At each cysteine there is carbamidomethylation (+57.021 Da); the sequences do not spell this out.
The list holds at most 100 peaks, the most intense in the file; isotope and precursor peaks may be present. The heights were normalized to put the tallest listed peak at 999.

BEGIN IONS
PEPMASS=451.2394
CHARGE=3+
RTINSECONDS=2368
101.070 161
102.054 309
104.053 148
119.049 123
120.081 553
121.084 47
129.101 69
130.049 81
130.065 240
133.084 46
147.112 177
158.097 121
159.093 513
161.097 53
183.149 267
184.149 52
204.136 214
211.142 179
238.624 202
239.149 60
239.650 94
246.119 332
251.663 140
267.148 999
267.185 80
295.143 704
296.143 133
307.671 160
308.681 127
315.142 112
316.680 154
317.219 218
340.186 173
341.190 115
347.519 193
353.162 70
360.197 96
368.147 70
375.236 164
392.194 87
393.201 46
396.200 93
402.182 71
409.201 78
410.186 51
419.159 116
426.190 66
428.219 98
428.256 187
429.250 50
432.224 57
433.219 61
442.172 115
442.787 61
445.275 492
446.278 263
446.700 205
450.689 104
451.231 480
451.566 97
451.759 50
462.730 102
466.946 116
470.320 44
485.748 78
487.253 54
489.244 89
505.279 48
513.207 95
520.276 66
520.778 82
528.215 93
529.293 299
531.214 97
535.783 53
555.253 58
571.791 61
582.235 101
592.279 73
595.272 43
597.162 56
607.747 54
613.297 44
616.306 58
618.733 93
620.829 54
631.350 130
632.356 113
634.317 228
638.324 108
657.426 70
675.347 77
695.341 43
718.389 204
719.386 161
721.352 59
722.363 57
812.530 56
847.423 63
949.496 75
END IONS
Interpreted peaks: y1 = 147.112; y2 = 204.136; y3 = 317.219; y4 = 445.275; y5 = 631.350; y6 = 718.389; y7 = 847.423; y9++ = 529.293; b2 = 295.143; b3 = 392.194; b4 = 505.279; b5 = 634.317; b6 = 721.352; y1-H2O = 129.101; y4-NH3 = 428.256; y5-NH3++ = 307.671; y9-H2O++ = 520.276; y9-NH3++ = 520.778; b5-H2O = 616.306; a2 = 267.148; internal PL-CO = 183.149; internal PL = 211.142; internal WQ = 315.142; internal PLE = 340.186; internal FPLE = 487.253; internal ESWQ = 531.214; internal PLESW = 613.297; imm(Q) = 101.070; imm(E) = 102.054; imm(F) = 120.081; imm(W) = 159.093; imm(F) 13C = 121.084; b3 13C = 393.201; y4 13C = 446.278; y6 13C = 719.386
First choice: FFPLESWQIGK
P(correct): 99%
Close rivals: -
Formula: C67H94N14O16
Calculated monoisotopic mass: 1350.6972 Da
Explained intensity: 53%
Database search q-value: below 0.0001
Protein match: D-dopachrome decarboxylase (DDT, P30046)
Position in protein: 100-110
Protein's organism: Homo sapiens

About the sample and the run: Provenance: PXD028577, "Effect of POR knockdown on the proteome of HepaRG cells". Source species: Homo sapiens. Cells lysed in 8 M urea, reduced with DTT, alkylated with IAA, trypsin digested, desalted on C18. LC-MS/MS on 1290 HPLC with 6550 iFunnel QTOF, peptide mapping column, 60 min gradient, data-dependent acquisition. Sample details: strain: HepaRG; material: differentiated HepaRG cells; genotype: vector control. Proteolysis: trypsin. MS used: 6550 iFunnel Q-TOF LC/MS.